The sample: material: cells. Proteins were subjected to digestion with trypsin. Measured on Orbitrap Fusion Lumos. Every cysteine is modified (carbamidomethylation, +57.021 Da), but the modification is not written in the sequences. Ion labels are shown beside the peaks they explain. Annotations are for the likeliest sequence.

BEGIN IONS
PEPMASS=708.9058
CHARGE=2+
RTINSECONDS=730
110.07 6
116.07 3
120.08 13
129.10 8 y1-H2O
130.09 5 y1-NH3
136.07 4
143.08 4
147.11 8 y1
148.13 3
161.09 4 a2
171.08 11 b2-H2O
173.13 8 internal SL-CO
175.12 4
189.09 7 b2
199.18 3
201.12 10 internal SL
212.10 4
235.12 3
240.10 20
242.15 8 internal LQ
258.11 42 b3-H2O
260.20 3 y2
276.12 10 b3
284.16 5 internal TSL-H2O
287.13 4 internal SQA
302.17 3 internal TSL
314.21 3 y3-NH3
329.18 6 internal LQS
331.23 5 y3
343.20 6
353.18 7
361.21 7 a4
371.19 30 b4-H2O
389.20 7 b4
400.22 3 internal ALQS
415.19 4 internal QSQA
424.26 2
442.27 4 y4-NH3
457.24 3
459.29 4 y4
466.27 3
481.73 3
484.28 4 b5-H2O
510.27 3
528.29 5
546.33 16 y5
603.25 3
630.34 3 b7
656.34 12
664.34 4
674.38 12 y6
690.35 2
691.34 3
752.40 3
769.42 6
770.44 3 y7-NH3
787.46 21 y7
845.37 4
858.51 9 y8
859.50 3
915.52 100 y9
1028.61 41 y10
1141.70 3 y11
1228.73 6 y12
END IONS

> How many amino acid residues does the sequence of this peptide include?
It contains 14 residues.

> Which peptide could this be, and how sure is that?
1. STSLLGALQSQAIK - 0.99